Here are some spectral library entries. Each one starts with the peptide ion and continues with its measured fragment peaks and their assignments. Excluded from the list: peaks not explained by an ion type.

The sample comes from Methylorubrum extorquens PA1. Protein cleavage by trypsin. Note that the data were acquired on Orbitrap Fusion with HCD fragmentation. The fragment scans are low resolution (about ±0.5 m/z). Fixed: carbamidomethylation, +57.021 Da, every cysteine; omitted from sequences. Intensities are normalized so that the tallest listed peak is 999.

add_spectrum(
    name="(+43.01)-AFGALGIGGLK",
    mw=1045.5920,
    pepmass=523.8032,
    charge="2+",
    peak_list=[(115.16,118,"b1"),(120.14,999,"imm F"),(129.16,171,"y1-18"),(262.04,260,"b2"),(299.16,113,"y3-18"),(301.01,153,"b3-18"),(317.32,137,"y3"),(318.97,717,"b3"),(374.20,143,"y4"),(390.22,324,"b4"),(466.98,131,"y10^2+"),(487.24,208,"y5"),(503.15,141,"b5"),(514.95,178,"prec-18^2+"),(544.37,785,"y6"),(657.46,369,"y7"),(728.50,245,"y8"),(729.48,147,"y8 isotope"),(785.60,987,"y9"),(786.62,129,"y9 isotope"),(932.57,157,"y10")]
)
Estimated probability: 85%